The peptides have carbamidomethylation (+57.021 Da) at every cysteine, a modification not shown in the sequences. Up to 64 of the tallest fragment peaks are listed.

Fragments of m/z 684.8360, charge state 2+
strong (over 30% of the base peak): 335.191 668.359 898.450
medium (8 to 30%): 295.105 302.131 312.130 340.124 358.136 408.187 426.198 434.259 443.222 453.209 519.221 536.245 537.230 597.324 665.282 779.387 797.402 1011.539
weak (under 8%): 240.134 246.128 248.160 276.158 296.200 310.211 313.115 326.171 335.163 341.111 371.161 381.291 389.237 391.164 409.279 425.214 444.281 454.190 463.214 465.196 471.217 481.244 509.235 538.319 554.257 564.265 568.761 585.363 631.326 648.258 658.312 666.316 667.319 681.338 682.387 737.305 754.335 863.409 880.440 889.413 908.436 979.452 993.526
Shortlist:
- EGGNITEAYVSTK (99%)
Molecular formula: C58H93N15O23 | Mass error: +0.4 ppm | Cleavages seen: 8 of 12 | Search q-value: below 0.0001
Fragment annotation: 248.160 (y2), 326.171 (y6-NH3^2), 335.191 (y3), 340.124 (b4-H2O), 341.111 (b4-NH3), 358.136 (b4), 434.259 (y4), 443.222 (a5), 453.209 (b5-H2O), 454.190 (b5-NH3), 465.196 (TEAY internal), 471.217 (b5), 554.257 (b6-H2O), 597.324 (y5), 668.359 (y6), 754.335 (b8-H2O), 779.387 (y7-H2O), 797.402 (y7), 880.440 (y8-H2O), 898.450 (y8), 993.526 (y9-H2O), 1011.539 (y9)

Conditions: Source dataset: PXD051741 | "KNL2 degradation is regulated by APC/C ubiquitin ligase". The sample derives from Arabidopsis thaliana. The sample: extract: IgG bead affinity purification, in-gel tryptic digest. Digestion protease: trypsin. Instrument = maXis.